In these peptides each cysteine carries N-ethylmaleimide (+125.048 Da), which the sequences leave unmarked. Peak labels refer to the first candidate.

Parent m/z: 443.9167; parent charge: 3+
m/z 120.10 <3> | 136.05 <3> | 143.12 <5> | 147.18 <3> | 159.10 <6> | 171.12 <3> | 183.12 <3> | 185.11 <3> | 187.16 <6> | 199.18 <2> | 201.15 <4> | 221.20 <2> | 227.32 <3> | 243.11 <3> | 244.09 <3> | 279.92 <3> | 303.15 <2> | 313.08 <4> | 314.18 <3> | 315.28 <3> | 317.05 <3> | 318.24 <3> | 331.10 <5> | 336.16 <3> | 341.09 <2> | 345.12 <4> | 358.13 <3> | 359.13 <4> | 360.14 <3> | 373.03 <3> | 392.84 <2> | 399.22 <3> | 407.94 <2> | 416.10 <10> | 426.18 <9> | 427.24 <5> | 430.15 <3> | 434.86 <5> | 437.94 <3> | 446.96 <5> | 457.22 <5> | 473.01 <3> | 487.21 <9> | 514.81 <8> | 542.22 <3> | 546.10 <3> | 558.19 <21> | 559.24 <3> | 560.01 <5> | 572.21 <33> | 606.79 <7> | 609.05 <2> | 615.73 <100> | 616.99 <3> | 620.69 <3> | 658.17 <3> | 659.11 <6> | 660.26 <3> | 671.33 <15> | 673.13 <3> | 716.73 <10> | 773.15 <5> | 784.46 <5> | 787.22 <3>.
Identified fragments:
y2	303.15
y3	416.10
y4	487.21
y9²⁺	514.81
b5	546.10
y5	558.19
y5 iso1	559.24
y10²⁺	572.21
y11²⁺	615.73
b6	659.11
y6	671.33
y7	784.46
Call: VSDDELLAAIRK
Chance of being right: 99%
Lower-ranked matches: none found
Modified residues: none
Formula: C57H100N16O20
Monoisotopic mass: 1328.7300 Da
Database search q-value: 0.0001
Precursor neutral mass: 1328.728 Da
Order not fixed by the main ion series: D4-E5, R11-K12

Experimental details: Digestion of the proteins employed trypsin. The instrument in this experiment was Orbitrap Fusion Lumos; ions were fragmented by HCD. Fragment masses are of low resolution, good to about 0.5 m/z.